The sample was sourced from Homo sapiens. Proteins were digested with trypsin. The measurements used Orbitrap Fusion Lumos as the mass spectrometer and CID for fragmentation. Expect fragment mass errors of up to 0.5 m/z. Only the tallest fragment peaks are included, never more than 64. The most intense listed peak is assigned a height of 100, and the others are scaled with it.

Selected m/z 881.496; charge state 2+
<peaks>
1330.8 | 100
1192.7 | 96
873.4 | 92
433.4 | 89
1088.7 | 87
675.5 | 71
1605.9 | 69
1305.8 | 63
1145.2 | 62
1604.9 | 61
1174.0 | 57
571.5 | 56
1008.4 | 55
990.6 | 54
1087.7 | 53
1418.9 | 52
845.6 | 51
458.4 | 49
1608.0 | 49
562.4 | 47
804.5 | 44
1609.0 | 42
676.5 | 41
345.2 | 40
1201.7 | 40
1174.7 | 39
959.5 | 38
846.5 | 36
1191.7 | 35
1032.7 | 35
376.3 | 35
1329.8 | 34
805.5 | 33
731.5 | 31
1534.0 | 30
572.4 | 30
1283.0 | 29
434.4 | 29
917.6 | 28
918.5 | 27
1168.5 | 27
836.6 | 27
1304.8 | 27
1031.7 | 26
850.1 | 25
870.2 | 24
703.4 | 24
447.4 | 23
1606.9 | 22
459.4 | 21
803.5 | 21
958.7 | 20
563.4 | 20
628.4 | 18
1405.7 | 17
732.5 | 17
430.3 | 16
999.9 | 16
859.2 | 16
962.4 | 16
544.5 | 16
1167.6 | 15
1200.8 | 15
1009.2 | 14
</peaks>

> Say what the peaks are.
ion	m/z
y1 +K(+229.16)	376.3
y2 +G	433.4
y3 +E	562.4
y4 +L	675.5
y5 +E	804.5
y6 +L	917.6
y7 +N	1031.7
y8 +C(+57.02)	1191.7
y9 +L	1304.8
b1 +(+229.16)-D	345.2
b2 +L	458.4
b3 +L	571.5
b4 +C(+57.02)	731.5
b5 +N	845.6
b6 +L	958.7
b7 +E	1087.7
b8 +L	1200.8
b9 +E	1329.8
y3-H2O	544.5
a2	430.3
a4	703.4
y2 iso1	434.4
y3 iso1	563.4
y4 iso1	676.5
b4 iso1	732.5

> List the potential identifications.
(+229.16)-DLLC(+57.02)NLELEGK(+229.16)
Assignment confidence: firm, 99%
Alternatives: nothing close

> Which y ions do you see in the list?
y1, y2, y3, y4, y5, y6, y7, y8 and y9.

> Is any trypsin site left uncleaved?
None present.

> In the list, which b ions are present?
b1, b2, b3, b4, b5, b6, b7, b8 and b9.